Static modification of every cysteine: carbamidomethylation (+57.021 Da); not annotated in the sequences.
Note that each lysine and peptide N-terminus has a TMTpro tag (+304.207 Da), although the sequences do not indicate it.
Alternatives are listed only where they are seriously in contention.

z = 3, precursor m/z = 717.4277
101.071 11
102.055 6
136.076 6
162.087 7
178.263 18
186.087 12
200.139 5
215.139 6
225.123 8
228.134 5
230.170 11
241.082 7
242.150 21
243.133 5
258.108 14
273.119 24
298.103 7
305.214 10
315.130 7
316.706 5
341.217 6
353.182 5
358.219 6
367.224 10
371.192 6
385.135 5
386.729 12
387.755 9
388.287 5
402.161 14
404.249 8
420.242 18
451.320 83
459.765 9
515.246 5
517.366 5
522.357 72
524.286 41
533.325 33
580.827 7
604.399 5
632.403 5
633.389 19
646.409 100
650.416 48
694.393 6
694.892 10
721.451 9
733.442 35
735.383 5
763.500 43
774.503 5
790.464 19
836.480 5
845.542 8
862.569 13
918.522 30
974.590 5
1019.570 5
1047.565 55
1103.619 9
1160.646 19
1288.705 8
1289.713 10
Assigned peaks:
451.32  y_1 +K
522.36  y_2 +A
650.42  y_3 +Q
763.50  y_4 +L
862.57  y_5 +V
420.24  b_1 +D
533.33  b_2 +I
646.41  b_3 +I
733.44  b_4 +S
790.46  b_5 +G
918.52  b_6 +Q
1047.57  b_7 +E
1160.65  b_8 +L
1288.71  b_9 +Q
632.40  y_3-H2O
633.39  y_3-NH3
845.54  y_5-NH3
1019.57  a_7
186.09  internal GQ
200.14  internal QV-CO
215.14  internal EL-CO
225.12  internal EL-H2O
228.13  internal QV
242.15  internal LQ
243.13  internal EL
258.11  internal QE
273.12  internal SGQ
315.13  internal GQE
341.22  internal LQV
353.18  internal QEL-H2O
371.19  internal QEL
402.16  internal SGQE
101.07  imm(Q)
102.06  imm(E)
305.21  intact tag
1289.71  b_9 isotope
Possible peptides: {"DIISGQELQVLQAK": 0.99}
Mods: only the fixed ones; Theoretical neutral mass: 2149.2604 Da; Taxon: Mus musculus; Measured neutral mass: 2149.261 Da

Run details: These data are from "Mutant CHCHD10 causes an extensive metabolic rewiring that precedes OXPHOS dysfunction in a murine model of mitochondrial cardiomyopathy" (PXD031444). Sample species: Mus musculus. The sample: material: heart. Protein cleavage by trypsin. The peptide ions were fragmented by HCD; the mass spectrometer was Orbitrap Fusion Lumos.